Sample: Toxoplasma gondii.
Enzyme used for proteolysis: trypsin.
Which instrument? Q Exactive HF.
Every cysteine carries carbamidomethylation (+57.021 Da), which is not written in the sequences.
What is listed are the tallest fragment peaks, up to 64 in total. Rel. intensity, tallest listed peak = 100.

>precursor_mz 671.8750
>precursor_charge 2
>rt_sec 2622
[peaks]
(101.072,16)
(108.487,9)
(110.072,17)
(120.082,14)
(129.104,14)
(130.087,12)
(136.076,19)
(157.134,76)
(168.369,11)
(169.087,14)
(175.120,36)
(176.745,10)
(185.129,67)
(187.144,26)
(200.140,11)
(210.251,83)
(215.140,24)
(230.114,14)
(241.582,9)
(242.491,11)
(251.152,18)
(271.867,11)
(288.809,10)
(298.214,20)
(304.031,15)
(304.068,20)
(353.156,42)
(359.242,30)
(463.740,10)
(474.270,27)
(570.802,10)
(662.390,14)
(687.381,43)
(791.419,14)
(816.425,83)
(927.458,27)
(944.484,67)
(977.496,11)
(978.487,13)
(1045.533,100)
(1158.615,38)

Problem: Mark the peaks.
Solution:
- y1 +R, 175.12
- y3 +AI, 359.24
- y4 +D, 474.27
- y6 +NV, 687.38
- y7 +E, 816.43
- y8 +Q, 944.48
- y9 +T, 1045.53
- y10 +L, 1158.62
- b2 +AI, 185.13
- b3 +L, 298.21
- y8-17, 927.46
- y8-18^2, 463.74
- y10-18^2, 570.80
- a2, 157.13
- internal LT-28, 187.14
- internal LT, 215.14
- internal TQ, 230.11
- imm. Q, 101.07

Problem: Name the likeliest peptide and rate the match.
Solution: AILTQENVDAIR
Conf.: probable